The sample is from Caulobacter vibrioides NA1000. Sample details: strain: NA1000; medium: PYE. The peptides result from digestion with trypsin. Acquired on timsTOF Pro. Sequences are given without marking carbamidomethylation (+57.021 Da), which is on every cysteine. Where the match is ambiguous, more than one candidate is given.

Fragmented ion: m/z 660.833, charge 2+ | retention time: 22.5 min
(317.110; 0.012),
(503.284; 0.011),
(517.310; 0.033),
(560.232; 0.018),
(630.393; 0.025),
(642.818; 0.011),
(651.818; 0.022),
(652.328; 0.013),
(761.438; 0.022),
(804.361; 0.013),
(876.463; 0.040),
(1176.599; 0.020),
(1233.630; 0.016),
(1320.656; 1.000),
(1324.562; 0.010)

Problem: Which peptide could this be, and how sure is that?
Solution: SGGDKDMIQTLR [99%]

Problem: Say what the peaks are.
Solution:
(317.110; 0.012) [b4],
(503.284; 0.011) [n/a],
(517.310; 0.033) [y4],
(560.232; 0.018) [b6],
(630.393; 0.025) [y5],
(642.818; 0.011) [n/a],
(651.818; 0.022) [n/a],
(652.328; 0.013) [precursor-17^2],
(761.438; 0.022) [y6],
(804.361; 0.013) [b8],
(876.463; 0.040) [y7],
(1176.599; 0.020) [y10],
(1233.630; 0.016) [y11],
(1320.656; 1.000) [precursor],
(1324.562; 0.010) [n/a]

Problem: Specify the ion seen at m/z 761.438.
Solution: m/z 761.438: y6, the last 6 residues (MIQTLR), charge 1+.